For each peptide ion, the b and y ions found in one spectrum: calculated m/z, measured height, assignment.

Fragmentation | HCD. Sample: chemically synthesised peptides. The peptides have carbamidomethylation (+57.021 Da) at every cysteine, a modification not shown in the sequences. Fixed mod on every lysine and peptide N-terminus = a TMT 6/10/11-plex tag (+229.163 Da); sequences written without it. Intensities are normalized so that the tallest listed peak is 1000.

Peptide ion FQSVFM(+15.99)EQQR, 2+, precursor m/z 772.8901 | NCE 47
175.119|890 (y1)
303.178|180 (y2)
377.239|870 (b1)
431.236|320 (y3)
505.297|750 (b2)
560.279|150 (y4)
592.329|1000 (b3)
691.398|460 (b4)
838.466|210 (b5)

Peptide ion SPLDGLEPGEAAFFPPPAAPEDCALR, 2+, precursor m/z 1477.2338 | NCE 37
175.119|110 (y1)
288.203|20 (y2)
317.202|380 (b1)
519.271|530 (y4)
527.339|110 (b3)
634.298|90 (y5)
642.366|1000 (b4)
699.387|200 (b5)
812.472|270 (b6)
860.393|210 (y7)
931.430|90 (y8)
941.514|530 (b7)
1002.467|40 (y9)
1038.567|20 (b8)
1095.588|10 (b9)
1099.520|130 (y10)
1196.573|190 (y11)
1224.631|60 (b10)
1293.626|580 (y12)
1295.668|90 (b11)
1366.705|60 (b12)
1440.694|80 (y13)
1513.774|60 (b13)
1587.762|30 (y14)
1658.800|30 (y15)
1660.842|40 (b14)
1729.837|30 (y16)

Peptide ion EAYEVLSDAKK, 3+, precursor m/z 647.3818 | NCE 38
359.213|310 (b1)
367.270|40 (y2(2+))
376.276|210 (y1)
402.789|1000 (y3(2+))
430.250|190 (b2)
460.302|70 (y4(2+))
503.818|100 (y5(2+))
560.361|110 (y6(2+))
593.313|140 (b3)
609.895|130 (y7(2+))
674.416|90 (y8(2+))
722.356|300 (b4)
733.534|30 (y2)
755.948|100 (y9(2+))
782.935|60 (b10(2+))
791.466|150 (y10(2+))
804.571|60 (y3)
821.424|190 (b5)
919.598|40 (y4)
934.508|70 (b6)
1006.630|90 (y5)
1021.540|20 (b7)
1119.714|50 (y6)
1136.567|160 (b8)
1207.604|10 (b9)
1218.782|20 (y7)
1347.825|10 (y8)

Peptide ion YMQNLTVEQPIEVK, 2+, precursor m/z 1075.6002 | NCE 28
376.276|780 (y1)
393.234|280 (b1)
475.344|390 (y2)
524.274|240 (b2)
604.387|390 (y3)
652.333|290 (b3)
766.376|280 (b4)
814.524|1000 (y5)
879.460|430 (b5)
942.582|360 (y6)
980.507|410 (b6)
1071.625|540 (y7)
1079.576|420 (b7)
1170.693|250 (y8)
1208.618|500 (b8)
1271.741|250 (y9)
1336.677|660 (b9)
1546.814|190 (b11)
1675.856|210 (b12)

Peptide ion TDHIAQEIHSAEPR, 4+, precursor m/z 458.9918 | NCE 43
175.119|210 (y1)
272.172|760 (y2)
292.156|240 (b3(2+))
331.218|80 (b1)
348.698|90 (b4(2+))
384.216|120 (b5(2+))
401.214|20 (y3)
446.245|1000 (b2)
448.245|110 (b6(2+))
463.241|10 (y12(3+))
472.251|80 (y4)
512.767|50 (b7(2+))
559.283|290 (y5)
583.304|480 (b3)
696.342|140 (y6)
767.425|40 (b5)
809.426|40 (y7)
938.469|30 (y8)